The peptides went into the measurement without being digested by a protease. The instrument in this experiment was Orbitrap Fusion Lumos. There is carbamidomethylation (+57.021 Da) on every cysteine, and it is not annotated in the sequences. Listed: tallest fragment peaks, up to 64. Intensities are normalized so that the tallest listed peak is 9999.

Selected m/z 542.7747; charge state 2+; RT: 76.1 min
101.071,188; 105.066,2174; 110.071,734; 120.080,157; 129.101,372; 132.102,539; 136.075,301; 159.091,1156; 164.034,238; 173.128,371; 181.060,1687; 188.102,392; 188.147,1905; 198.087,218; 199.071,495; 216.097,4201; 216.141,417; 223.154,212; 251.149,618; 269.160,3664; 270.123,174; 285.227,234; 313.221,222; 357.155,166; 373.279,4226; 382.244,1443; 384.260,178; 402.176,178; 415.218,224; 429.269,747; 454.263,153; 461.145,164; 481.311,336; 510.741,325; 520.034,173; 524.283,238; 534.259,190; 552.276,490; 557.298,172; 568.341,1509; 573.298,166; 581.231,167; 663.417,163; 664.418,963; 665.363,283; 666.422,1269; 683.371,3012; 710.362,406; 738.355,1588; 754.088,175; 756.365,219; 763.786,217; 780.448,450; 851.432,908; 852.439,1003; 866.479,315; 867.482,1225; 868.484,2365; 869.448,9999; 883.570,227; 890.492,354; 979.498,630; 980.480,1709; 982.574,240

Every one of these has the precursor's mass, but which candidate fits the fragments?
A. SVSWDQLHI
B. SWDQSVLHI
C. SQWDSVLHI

C: SQWDSVLHI. Matched fragment ions of the b and y series: 3 for A, 5 for B and 9 for C.

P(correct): 99%
Peaks accounted for:
y1	132.10
y2	269.16
y3	382.24
y4	481.31
y5	568.34
y6	683.37
y7	869.45
b2	216.10
b3	402.18
y2-18	251.15
y6-18	665.36
y7-18	851.43
y8-18	979.50
y8-17	980.48
b2-18	198.09
b2-17	199.07
a2	188.10
precursor-17^2	534.26
int(DSVL)	415.22
Imm-Q	101.07
Imm-H	110.07
Imm-W	159.09